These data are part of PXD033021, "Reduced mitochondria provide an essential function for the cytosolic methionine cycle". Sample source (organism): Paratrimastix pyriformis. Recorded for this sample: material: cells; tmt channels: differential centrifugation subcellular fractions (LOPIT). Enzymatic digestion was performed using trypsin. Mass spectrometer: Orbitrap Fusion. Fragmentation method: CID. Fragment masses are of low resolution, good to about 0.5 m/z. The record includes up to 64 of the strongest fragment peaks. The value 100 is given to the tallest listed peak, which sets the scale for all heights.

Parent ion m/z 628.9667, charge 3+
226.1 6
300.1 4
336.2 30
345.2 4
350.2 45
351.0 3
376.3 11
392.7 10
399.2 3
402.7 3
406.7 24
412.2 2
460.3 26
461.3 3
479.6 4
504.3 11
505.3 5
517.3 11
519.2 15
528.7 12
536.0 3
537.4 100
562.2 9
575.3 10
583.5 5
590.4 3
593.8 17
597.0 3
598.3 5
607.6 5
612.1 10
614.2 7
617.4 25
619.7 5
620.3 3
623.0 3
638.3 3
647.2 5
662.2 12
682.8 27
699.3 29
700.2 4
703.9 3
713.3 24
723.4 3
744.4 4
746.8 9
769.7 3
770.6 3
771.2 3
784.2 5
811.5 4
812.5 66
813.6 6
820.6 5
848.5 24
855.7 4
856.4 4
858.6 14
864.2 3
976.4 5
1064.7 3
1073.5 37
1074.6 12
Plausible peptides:
  [TMT6plex]-DC[Carbamidomethyl]GHLPQWSDLGDR, 99%
Monoisotopic mass: 1883.8787 Da | Precursor mass error: -0.2 ppm | Share of listed intensity explained: 63% | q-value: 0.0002
Ions assigned:
226.1 6 ?
300.1 4 ?
336.2 30 ?
345.2 4 b1
350.2 45 b4^2
351.0 3 ?
376.3 11 ?
392.7 10 ?
399.2 3 ?
402.7 3 ?
406.7 24 b5^2
412.2 2 ?
460.3 26 y4
461.3 3 y4 M+1
479.6 4 ?
504.3 11 ?
505.3 5 ?
517.3 11 ?
519.2 15 b7^2
528.7 12 y9-17^2 or y9-18^2
536.0 3 ?
537.4 100 y9^2
562.2 9 b3
575.3 10 y5
583.5 5 ?
590.4 3 ?
593.8 17 y10^2
597.0 3 ?
598.3 5 ?
607.6 5 ?
612.1 10 ?
614.2 7 ?
617.4 25 ?
619.7 5 ?
620.3 3 ?
623.0 3 ?
638.3 3 ?
647.2 5 ?
662.2 12 y6 or y11^2
682.8 27 ?
699.3 29 b4
700.2 4 b4 M+1
703.9 3 ?
713.3 24 b10^2
723.4 3 ?
744.4 4 ?
746.8 9 ?
769.7 3 ?
770.6 3 ?
771.2 3 ?
784.2 5 ?
811.5 4 ?
812.5 66 b5
813.6 6 b5 M+1
820.6 5 ?
848.5 24 y7
855.7 4 ?
856.4 4 ?
858.6 14 ?
864.2 3 ?
976.4 5 y8
1064.7 3 ?
1073.5 37 y9
1074.6 12 y9 M+1